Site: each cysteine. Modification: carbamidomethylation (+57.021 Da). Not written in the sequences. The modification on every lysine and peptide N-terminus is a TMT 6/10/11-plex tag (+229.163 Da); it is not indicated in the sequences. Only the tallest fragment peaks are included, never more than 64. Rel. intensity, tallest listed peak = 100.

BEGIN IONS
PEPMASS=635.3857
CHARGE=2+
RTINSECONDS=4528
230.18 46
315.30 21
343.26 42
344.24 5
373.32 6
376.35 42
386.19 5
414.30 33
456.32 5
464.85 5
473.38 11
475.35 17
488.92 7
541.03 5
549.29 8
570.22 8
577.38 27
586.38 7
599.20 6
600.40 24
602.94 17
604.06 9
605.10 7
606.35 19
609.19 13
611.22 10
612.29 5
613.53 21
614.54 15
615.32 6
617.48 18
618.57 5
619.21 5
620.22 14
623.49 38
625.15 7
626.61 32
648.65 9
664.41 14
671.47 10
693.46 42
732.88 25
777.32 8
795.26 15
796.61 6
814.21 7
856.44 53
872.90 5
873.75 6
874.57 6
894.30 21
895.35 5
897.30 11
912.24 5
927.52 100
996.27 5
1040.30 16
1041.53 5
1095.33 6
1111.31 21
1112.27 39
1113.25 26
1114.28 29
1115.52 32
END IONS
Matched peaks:
a1	315.30
b1	343.26
y1	376.35
b2	414.30
y2	475.35
a3	549.29
b3	577.38
y3	606.35
p-H2O(2+)	626.61
b4	664.41
y4	693.46
y5	856.44
y6	927.52
Proposed sequence: IAYSMVK (confident)
Modifications: only the fixed ones | Intensity explained: 41% | Bond coverage: 6 of 6 | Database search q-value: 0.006 | From protein: Mitochondrial inner membrane m-AAA protease component paraplegin (SPG7, Q9UQ90) | Location: 657-663

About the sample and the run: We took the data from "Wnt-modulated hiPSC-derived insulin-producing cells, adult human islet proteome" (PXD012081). This one is from Homo sapiens. Sample details: run type: fraction series; material: hiPSC-derived pancreatic endocrine cells and adult pancreatic islets (mixed in TMT pool); extract: basic pH reversed-phase peptide fraction. Enzyme: trypsin. Run on Orbitrap Fusion, fragmented with CID. Fragment tolerance: 0.5 m/z.